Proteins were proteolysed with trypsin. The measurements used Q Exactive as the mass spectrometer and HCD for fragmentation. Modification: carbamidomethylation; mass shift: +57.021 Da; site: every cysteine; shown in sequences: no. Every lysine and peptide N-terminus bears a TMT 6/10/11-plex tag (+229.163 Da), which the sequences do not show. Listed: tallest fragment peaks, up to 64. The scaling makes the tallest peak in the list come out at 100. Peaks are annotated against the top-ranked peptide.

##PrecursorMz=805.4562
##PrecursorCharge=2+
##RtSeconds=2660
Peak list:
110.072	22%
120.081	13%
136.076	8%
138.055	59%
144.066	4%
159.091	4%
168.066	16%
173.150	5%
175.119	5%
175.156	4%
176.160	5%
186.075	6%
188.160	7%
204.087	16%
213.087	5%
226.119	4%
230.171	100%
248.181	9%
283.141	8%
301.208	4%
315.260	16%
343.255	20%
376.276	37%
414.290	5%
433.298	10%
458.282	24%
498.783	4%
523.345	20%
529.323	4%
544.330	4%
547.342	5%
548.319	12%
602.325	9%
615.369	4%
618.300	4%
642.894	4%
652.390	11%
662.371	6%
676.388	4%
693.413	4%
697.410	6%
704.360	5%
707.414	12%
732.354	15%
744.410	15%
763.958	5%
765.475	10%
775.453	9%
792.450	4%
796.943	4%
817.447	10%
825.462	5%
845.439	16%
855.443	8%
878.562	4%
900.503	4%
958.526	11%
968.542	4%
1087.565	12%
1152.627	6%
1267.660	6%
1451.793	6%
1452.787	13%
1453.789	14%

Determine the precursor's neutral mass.
The calculation (m/z − 1.00728) × 2 returns 1608.898 Da.

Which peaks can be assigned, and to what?
F immonium 120.08 | whole tag 230.17 | a1 315.26 | b1 343.26 | y1 376.28 | b2 458.28 | y2 523.35 | y3 652.39 | a4 704.36 | b4 732.35 | y4 765.48 | precursor-17^2+ 796.94 | a5 817.45 | b5 845.44 | y5 878.56 | b6 958.53 | b7 1087.57 | y7 1152.63 | y8 1267.66

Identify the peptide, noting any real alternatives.
IDCNLLEFK (0.99)

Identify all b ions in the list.
b1, b2, b4, b5, b6 and b7.

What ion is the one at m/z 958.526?
m/z 958.526, ion b6, the first 6 residues (IDCNLL), charge 1+.

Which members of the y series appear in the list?
y1, y2, y3, y4, y5, y7 and y8.

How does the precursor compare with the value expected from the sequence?
Referenced to the computed m/z of 805.4548, the error is +1.7 ppm.